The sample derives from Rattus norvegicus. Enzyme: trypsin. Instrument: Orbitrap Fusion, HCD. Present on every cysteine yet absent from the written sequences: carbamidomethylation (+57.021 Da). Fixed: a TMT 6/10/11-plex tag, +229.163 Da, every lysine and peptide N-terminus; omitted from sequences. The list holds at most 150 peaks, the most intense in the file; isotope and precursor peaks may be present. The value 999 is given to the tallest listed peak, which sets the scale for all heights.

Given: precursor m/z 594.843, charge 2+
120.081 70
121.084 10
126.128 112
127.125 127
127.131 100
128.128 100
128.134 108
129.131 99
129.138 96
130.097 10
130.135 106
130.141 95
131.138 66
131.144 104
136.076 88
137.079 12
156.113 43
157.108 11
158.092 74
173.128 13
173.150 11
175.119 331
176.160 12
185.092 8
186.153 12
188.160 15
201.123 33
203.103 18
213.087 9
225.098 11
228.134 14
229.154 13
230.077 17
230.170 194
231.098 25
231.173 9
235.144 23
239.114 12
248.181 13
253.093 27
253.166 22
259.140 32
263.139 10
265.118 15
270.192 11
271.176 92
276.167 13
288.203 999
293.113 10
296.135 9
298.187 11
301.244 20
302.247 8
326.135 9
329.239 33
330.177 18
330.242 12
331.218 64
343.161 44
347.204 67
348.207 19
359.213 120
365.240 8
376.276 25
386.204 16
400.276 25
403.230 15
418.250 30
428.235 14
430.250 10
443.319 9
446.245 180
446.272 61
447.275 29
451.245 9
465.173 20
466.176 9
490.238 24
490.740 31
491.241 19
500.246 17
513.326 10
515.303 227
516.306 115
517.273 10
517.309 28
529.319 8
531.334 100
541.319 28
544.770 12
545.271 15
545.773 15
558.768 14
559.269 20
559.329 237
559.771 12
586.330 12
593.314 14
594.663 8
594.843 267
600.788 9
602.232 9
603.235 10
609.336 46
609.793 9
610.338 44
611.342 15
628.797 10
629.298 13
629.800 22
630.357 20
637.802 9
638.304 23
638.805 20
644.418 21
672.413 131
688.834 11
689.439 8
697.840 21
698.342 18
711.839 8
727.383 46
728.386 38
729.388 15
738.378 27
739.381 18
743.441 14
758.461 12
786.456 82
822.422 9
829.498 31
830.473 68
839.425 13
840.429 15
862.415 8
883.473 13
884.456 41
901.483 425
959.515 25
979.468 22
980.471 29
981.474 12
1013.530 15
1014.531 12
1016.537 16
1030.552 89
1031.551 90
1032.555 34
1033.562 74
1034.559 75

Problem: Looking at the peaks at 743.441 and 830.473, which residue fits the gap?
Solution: The observed gap, 87.032, agrees with the residue mass of serine (S), 87.032.

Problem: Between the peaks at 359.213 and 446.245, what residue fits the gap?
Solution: With a residue mass of 87.032, serine (S) matches the gap of 87.032.

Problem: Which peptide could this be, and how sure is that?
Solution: ESILNDIR
Match confidence: 99%
Next best: none

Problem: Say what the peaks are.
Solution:
mz,ion
126.128,tag reporter
127.125,tag reporter
127.131,tag reporter
128.128,tag reporter
128.134,tag reporter
129.131,tag reporter
129.138,tag reporter
130.135,tag reporter
130.141,tag reporter
131.138,tag reporter
131.144,tag reporter
157.108,y1-H2O
158.092,y1-NH3
173.128,internal-SI-CO
175.119,y1
201.123,internal-SI
228.134,internal-LN
230.077,internal-ND
230.170,whole tag
231.173,whole tag iso1
259.140,y4 2+
270.192,y2-H2O
271.176,y2-NH3
288.203,y2
331.218,a1
343.161,internal-LND
359.213,b1
386.204,y3-NH3
403.230,y3
418.250,a2
428.235,b2-H2O
446.245,b2
500.246,y4-NH3
517.273,y4
531.334,a3
541.319,b3-H2O
559.329,b3
586.330,p-NH3 2+
594.843,p 2+
630.357,y5
644.418,a4
672.413,b4
743.441,y6
758.461,a5
786.456,b5
830.473,y7
883.473,b6-H2O
884.456,b6-NH3
901.483,b6